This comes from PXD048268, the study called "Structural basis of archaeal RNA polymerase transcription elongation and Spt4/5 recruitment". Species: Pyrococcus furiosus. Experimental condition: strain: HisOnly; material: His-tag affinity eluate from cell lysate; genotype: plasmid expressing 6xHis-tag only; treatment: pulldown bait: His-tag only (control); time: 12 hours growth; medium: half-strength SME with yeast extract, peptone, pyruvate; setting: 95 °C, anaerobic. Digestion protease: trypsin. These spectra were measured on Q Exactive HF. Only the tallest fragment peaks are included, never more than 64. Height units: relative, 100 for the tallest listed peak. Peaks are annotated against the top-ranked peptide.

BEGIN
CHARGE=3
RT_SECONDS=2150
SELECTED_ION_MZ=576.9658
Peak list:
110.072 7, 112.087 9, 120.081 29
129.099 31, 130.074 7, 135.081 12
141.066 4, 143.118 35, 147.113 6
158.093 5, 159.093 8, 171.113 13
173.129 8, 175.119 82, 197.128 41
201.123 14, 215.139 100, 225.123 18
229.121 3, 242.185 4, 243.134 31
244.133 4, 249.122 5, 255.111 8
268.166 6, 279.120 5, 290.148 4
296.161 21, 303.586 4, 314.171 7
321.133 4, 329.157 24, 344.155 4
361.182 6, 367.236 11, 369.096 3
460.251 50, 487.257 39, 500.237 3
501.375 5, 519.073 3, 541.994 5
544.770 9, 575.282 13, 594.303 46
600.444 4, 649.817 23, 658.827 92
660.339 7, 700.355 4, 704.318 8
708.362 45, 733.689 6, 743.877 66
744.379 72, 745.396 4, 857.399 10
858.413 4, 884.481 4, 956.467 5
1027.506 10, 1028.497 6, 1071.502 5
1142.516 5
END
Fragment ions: imm. R-NH3 = 112.087, internal AV-CO = 143.118, y1-NH3 = 158.093, internal AV = 171.113, y1 = 175.119, a2 = 215.139, b2-H2O = 225.123, b2 = 243.134, y2 = 290.148, b3-H2O = 296.161, b3 = 314.171, y3-NH3 = 344.155, y3 = 361.182, y4 = 460.251, y8^2+ = 487.257, y9^2+ = 544.770, y5 = 575.282, y10^2+ = 594.303, y11-H2O^2+ = 649.817, y11^2+ = 658.827, y6 = 704.318, y12^2+ = 708.362, y13^2+ = 743.877, y13^2+ isotope = 744.379, y9-NH3 = 1071.502
Possible identities:
- ELAVEVDRLEDVADR	0.99
Mods: none
Monoisotopic mass: 1727.8690 Da
Precursor error: +3.8 ppm
Matched intensity: 71%
Protein's organism: Pyrococcus furiosus
Precursor neutral mass: 1727.876 Da